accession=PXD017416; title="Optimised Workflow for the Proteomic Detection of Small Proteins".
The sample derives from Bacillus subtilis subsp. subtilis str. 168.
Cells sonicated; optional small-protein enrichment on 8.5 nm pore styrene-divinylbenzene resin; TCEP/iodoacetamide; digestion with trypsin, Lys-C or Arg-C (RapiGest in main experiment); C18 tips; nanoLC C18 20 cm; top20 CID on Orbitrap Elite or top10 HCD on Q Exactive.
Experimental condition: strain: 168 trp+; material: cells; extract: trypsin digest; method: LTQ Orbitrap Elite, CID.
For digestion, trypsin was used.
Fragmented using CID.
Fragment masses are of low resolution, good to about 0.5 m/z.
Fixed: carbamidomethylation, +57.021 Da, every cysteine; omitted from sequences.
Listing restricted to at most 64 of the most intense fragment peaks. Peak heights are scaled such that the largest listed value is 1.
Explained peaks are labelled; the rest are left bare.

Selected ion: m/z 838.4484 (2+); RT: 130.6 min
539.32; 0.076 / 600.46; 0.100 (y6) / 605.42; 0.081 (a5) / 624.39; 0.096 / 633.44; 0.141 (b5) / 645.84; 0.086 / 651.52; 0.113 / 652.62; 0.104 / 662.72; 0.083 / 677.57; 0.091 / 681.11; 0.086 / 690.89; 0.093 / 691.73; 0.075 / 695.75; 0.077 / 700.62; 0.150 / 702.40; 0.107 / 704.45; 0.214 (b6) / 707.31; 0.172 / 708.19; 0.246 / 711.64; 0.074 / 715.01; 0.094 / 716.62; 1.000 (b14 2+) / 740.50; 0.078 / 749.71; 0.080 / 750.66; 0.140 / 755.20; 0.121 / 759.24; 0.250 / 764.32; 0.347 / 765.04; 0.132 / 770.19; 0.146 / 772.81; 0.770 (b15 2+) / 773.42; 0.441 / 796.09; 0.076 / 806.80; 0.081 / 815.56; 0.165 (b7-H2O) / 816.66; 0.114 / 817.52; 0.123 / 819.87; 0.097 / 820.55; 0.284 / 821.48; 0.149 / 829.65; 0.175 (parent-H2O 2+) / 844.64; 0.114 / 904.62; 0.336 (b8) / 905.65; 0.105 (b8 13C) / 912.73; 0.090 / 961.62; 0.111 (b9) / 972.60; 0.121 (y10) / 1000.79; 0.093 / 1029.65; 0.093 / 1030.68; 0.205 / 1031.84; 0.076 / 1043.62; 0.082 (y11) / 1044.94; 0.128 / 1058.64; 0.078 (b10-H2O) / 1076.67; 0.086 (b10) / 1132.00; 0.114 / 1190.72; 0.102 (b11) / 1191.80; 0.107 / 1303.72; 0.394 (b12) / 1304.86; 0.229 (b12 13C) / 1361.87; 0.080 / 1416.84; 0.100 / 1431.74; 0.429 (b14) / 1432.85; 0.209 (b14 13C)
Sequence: KLLDYAEAGDNIGALL
Match probability: 99%
Alternative assignments: -
Modified residues: none | Chemical formula: C75H122N18O25 | Bond coverage: 9 of 15 | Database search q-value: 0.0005 | From protein: Elongation factor Tu (tuf, P33166) | Peptide ends: one end was not made by the enzyme | Residues whose order the peaks leave open: K1-Y5, E7-A8, G13-A14